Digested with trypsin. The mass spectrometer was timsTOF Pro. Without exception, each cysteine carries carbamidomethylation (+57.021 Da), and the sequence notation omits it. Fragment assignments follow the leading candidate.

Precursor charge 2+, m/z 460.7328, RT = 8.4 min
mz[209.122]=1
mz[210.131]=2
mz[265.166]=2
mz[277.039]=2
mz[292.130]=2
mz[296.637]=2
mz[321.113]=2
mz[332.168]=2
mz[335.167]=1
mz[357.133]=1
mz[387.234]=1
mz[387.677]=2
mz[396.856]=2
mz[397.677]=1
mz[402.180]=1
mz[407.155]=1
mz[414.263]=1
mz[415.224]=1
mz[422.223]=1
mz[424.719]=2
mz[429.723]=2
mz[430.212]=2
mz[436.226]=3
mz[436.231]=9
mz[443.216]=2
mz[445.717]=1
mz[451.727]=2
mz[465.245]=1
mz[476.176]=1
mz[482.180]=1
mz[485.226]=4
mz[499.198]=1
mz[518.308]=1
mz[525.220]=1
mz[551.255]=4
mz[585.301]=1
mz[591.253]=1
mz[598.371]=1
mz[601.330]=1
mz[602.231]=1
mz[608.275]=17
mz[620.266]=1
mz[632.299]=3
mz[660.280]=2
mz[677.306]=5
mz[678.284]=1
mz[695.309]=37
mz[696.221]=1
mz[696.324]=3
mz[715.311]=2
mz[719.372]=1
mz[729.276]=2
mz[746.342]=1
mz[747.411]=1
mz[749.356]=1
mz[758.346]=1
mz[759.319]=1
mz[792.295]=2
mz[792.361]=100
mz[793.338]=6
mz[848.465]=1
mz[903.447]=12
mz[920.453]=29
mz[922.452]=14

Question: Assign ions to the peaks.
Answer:
387.68 → y(7)-H2O 2+
407.16 → int SGDF
436.23 → y(3)
451.73 → p-H2O 2+
485.23 → b(5)
551.26 → y(4)
591.25 → y(5)-NH3
608.28 → y(5)
632.30 → b(6)
677.31 → y(6)-H2O
678.28 → y(6)-NH3
695.31 → y(6)
746.34 → b(7)
792.36 → y(7)
920.45 → p

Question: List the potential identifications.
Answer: KPSGDFNR
Match confidence: almost certain, 99%

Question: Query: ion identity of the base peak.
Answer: The peak at m/z 792.361 is assigned to y(7), which represents the last 7 residues (PSGDFNR), charge 1+.

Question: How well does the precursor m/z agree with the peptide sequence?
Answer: Error -0.1 ppm vs. calculated m/z 460.7329.

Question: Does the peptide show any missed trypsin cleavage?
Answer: No missed cleavages.

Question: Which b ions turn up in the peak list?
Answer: b5, b6 and b7.